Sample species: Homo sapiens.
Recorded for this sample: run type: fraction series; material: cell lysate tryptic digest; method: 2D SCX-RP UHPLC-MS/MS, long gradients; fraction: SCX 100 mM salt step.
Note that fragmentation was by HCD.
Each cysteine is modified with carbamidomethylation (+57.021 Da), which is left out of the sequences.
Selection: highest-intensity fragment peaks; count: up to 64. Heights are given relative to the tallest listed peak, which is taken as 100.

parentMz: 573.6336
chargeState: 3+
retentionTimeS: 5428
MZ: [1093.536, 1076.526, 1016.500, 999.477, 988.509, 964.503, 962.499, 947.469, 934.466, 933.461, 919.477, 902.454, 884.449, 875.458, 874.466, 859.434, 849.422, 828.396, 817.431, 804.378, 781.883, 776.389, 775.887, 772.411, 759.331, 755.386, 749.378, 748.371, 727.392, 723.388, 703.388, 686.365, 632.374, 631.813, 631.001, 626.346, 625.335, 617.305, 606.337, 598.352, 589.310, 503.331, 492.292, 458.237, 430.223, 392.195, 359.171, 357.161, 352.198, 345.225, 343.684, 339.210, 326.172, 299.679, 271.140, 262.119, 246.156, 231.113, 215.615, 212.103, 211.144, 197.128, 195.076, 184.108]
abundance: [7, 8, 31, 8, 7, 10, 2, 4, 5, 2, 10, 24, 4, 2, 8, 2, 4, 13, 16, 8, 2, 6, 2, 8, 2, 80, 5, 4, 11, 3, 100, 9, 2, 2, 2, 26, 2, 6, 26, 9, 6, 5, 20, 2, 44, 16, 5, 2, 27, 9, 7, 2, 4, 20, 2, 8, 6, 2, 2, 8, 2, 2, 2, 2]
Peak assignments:
y2+ +AR	246.16
y3+ +V	345.23
y4+ +F	492.29
y5+ +N	606.34
y6+ +P	703.39
y6++	352.20
y7+ +N	817.43
y8+ +F	964.50
y9+ +E	1093.54
b3+ +RIC	430.22
b3++	215.62
b5+ +PV	626.35
b6+ +E	755.39
b7+ +F	902.45
b8+ +N	1016.50
y5-NH3+	589.31
y6-NH3+	686.37
y6-NH3++	343.68
y8-NH3+	947.47
y9-NH3+	1076.53
b7-H2O+	884.45
b8-NH3+	999.48
a5+	598.35
a6+	727.39
a8+	988.51
int(NP-CO)	184.11
int(PV)	197.13
int(NP)	212.10
int(FN)	262.12
int(PVE)	326.17
int(CPV)	357.16
int(FNP)	359.17
int(PNFV)	458.24
Peptide call: RICPVEFNPNFVAR (99%)
Modified residues: only the fixed ones
Molecular formula: C77H119N23O20S
Theoretical neutral mass: 1717.8722 Da
Error: +3.9 ppm
Share of listed intensity explained: 77%
Bonds covered: 9 of 13
Source protein: Multifunctional methyltransferase subunit TRM112-like protein (TRMT112, Q9UI30)
Residues: 31-44
Precursor neutral mass: 1717.879 Da
Order taken from the database: R1-C3, P4-V5, A13-R14